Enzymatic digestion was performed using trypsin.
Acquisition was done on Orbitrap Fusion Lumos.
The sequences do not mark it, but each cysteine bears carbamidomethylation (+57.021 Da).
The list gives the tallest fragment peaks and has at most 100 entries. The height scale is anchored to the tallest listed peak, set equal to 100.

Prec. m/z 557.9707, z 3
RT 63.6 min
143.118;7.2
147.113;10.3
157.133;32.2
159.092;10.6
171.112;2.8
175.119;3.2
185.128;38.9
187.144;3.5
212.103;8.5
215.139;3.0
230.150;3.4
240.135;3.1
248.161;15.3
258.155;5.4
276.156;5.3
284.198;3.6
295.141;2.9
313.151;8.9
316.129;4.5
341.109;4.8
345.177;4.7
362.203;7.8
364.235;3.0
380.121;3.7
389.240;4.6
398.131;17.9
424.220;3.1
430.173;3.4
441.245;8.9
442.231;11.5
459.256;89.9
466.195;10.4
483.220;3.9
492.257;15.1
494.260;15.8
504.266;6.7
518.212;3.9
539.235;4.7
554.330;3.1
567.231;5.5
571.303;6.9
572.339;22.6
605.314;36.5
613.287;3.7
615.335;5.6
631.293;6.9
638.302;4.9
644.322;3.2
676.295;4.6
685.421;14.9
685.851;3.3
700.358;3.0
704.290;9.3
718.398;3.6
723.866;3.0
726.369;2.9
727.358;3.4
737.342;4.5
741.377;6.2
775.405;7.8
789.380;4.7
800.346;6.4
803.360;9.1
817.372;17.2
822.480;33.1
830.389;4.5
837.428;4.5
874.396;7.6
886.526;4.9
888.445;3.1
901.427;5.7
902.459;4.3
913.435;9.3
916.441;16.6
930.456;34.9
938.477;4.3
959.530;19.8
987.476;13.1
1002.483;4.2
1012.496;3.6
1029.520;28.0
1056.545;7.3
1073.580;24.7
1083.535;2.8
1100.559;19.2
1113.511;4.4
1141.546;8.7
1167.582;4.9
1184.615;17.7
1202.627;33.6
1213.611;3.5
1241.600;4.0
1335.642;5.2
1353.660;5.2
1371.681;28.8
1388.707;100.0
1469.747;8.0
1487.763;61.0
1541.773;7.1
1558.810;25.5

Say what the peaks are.
y1 +K 147.113
y2 +T 248.161
y3 +N 362.203
y4 +P 459.256
y5 +L 572.339
y6 +L 685.421
y7 +H 822.480
y8 +H 959.530
y9 +N 1073.580
y10 +E 1202.627
y11 +W 1388.707
y12 +V 1487.763
y13 +A 1558.810
b2 +LA 185.128
b3 +V 284.198
b8 987.476
b9 +L 1100.559
y2-H2O 230.150
y3-NH3 345.177
y4-H2O 441.245
y4-NH3 442.231
y5-H2O 554.330
y9-NH3 1056.545
y10-H2O 1184.615
y11-NH3 1371.681
y11-H2O(2+) 685.851
y12-H2O 1469.747
y13-NH3 1541.773
b9-NH3 1083.535
a2 157.133
AV-CO internal 143.118
AV internal 171.112
PN internal 212.103
PNT-H2O internal 295.141
PNT internal 313.151
WE internal 316.129
HLL internal 364.235
WEN internal 430.173
ENHH internal 518.212
WENH internal 567.231
W immonium 159.092

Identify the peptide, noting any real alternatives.
LAVWENHHLLPNTK
Confidence in the match: high
Runners-up: nothing close

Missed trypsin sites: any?
Zero missed sites.

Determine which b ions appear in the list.
b2, b3, b8 and b9.

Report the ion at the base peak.
That peak, m/z 1388.707, is y11: the last 11 residues (WENHHLLPNTK), charge 1+.